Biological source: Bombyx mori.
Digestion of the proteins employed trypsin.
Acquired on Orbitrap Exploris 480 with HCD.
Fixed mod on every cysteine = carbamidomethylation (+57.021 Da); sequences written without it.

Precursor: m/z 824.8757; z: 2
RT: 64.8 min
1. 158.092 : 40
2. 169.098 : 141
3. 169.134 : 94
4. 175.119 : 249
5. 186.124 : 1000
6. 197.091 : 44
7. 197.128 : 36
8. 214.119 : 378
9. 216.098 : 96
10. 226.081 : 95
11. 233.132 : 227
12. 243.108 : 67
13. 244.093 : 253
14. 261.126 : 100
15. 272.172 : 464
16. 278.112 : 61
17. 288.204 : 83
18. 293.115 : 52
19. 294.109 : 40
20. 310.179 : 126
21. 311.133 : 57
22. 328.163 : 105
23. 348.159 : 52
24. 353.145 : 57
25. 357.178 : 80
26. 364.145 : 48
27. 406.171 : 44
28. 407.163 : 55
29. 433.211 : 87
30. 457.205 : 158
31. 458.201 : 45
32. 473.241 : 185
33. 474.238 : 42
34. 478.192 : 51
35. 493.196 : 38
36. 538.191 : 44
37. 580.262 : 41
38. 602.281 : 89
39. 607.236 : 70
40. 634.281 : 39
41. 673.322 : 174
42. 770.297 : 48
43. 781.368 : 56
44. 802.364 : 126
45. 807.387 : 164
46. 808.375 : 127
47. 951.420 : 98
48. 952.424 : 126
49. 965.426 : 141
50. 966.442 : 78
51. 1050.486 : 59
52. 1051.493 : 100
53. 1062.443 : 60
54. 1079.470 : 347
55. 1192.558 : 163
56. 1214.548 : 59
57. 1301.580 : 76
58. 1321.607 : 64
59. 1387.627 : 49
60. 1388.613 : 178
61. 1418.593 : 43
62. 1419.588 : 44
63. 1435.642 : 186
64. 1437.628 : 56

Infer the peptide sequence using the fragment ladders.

Precursor m/z = 824.8757, charge = 2+, neutral mass = 1647.737 Da.

y ions, from the C-terminus, starting at water plus a proton (19.018):
y2 310.179: +291.161 = perhaps K + Y (order unknown)
y3 473.241: +163.062 = Y
y4 602.281: +129.040 = E
y5 673.322: +71.041 = A
y6 802.364: +129.042 = E
y7 965.426: +163.062 = Y
y8 1079.470: +114.044 = N
y9 1192.558: +113.088 = L/I
y10 1321.607: +129.049 = E
y11 1435.642: +114.035 = N
Spacing between the final y ion and MH+: 213.10 = perhaps N + V (order unknown)

The b series goes from the N-terminus, and its starting value is a proton (1.007):
b2 214.119: +213.112 = perhaps G + R, or N + V (order unknown)
b3 328.163: +114.044 = N
b4 457.205: +129.042 = E

So far the sequence reads [213.112]NELNYEAEY[291.161], with masses in place of the unread parts. L = Leu or Ile.

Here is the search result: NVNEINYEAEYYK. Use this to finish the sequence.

213.112 Da is NV, whose residues add up to 213.111.
291.161 Da is YK, whose residues add up to 291.158.
Its calculated mass is 1647.742 Da, and the precursor gives 1647.737.

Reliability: 99%
Fragment ions: a2 (186.124), b2-17 (197.091), b2 (214.119), internal-NE-28 (216.098), internal-NE-18 (226.081), internal-NE (244.093), internal-NY (278.112), internal-YE (293.115), y2 (310.179), b3-17 (311.133), b3 (328.163), internal-NEI (357.178), b4 (457.205), y3 (473.241), internal-NYEA (478.192), internal-YEAE (493.196), y4 (602.281), y5 (673.322), y6 (802.364), y7 (965.426), y8-17 (1062.443), y8 (1079.470), y9 (1192.558), y10 (1321.607), y11 (1435.642)